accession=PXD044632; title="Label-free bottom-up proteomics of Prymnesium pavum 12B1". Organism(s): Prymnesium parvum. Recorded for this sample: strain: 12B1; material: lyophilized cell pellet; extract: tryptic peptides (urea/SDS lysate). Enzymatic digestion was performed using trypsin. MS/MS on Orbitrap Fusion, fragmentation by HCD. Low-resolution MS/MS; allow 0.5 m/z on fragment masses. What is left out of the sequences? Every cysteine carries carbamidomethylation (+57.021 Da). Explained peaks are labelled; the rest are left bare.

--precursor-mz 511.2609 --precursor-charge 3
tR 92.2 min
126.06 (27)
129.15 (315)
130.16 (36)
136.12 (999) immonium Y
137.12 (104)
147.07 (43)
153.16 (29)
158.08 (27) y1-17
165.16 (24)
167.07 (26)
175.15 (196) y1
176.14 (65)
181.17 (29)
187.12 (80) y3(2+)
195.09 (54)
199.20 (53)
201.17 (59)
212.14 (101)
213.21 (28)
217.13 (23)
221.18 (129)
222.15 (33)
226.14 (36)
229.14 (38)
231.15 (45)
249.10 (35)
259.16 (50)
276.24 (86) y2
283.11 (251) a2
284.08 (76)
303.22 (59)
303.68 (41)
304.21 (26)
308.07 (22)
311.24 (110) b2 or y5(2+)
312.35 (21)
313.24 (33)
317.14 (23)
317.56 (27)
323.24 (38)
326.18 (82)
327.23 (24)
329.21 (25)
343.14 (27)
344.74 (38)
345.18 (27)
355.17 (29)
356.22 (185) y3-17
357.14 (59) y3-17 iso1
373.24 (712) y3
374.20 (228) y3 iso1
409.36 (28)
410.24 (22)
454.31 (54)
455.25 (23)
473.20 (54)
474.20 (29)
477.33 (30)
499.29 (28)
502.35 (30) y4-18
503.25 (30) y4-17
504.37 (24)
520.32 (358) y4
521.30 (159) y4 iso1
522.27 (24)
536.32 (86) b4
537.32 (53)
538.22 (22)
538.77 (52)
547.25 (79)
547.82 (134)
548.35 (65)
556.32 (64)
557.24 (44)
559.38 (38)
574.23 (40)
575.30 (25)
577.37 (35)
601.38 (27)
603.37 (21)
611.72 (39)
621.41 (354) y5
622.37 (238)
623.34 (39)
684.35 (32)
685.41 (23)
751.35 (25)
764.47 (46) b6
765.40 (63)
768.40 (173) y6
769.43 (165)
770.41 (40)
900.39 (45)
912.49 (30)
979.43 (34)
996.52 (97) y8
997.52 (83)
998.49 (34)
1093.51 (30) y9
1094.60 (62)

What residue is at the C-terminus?
Arginine (R).

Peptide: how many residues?
12 residues long.

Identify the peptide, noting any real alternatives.
1. YFKPPMFTFPTR [secure]

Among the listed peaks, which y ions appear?
y1, y2, y3, y4, y5, y6, y8 and y9.

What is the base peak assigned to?
Peak at m/z 136.12, assigned immonium Y: the immonium ion of tyrosine.